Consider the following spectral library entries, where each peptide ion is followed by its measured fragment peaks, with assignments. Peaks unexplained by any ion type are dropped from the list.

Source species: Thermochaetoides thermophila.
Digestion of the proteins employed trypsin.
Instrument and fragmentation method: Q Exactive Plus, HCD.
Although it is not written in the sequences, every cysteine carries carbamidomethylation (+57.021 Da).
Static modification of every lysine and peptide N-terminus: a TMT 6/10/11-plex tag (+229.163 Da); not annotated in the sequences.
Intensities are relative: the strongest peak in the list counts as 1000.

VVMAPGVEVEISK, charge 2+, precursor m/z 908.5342
155.081, 20 = int(PG)
169.096, 31 = int(AP)
230.170, 554 = cleaved tag
254.149, 32 = int(PGV)
301.243, 232 = a1
329.238, 490 = b1
376.275, 237 = y1
383.191, 58 = int(PGVE)
400.310, 59 = a2
428.306, 492 = b2
463.307, 263 = y2
482.260, 28 = int(PGVEV)
531.353, 59 = a3
559.346, 790 = b3
576.391, 209 = y3
593.848, 51 = y9(2+)
602.389, 112 = a4
611.302, 64 = int(PGVEVE)
630.383, 859 = b4
705.433, 198 = y4
784.458, 68 = b6
804.502, 159 = y5
855.536, 44 = a7
883.525, 80 = b7
899.531, 86 = precursor-18(2+)
933.543, 161 = y6
1012.569, 126 = b8
1032.606, 52 = y7
1089.632, 98 = y8
1111.634, 51 = b9
1168.681, 39 = y9-18
1186.685, 1000 = y9
1239.709, 22 = y10-18
1240.681, 132 = b10
1257.725, 226 = y10
1353.766, 53 = b11
1388.763, 198 = y11
1440.782, 35 = b12
1487.831, 188 = y12
Est. probability: 0.99